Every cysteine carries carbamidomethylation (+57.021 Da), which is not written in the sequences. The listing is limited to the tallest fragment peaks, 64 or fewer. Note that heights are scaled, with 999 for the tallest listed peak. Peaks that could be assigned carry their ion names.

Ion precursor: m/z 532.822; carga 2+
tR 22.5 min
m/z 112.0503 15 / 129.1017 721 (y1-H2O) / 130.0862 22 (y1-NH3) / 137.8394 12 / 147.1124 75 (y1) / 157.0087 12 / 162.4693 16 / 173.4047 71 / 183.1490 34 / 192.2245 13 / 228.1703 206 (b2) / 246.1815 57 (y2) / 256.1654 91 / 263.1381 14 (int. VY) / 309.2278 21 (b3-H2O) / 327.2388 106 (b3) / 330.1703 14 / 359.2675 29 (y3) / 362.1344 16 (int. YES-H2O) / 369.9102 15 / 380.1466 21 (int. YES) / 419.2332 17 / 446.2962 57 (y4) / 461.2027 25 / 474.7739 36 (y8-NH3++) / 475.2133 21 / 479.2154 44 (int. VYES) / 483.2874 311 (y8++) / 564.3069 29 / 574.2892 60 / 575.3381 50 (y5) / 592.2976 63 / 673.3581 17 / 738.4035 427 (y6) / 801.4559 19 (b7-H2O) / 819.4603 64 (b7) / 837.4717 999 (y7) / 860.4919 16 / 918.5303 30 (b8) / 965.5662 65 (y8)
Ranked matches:
- VKVYESIVK	near certain
Elemental formula: C50H85N11O14
Calculated mass: 1063.6277 Da
Matched intensity: 86%
Bond coverage: 8 of 8
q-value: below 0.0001
From protein: DNA-directed RNA polymerase subunit beta (rpoB, A0A0D8FWV3)
Location: 1099-1107
Neutral mass: 1063.629 Da
Order not fixed by the main ion series: none

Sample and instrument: Sampled organism(s): Ferrimicrobium acidiphilum DSM 19497. Sample conditions: strain: DSM 19497; material: cells. Enzymatic digestion was performed using trypsin. The instrument was Orbitrap Fusion, and the fragmentation method was HCD.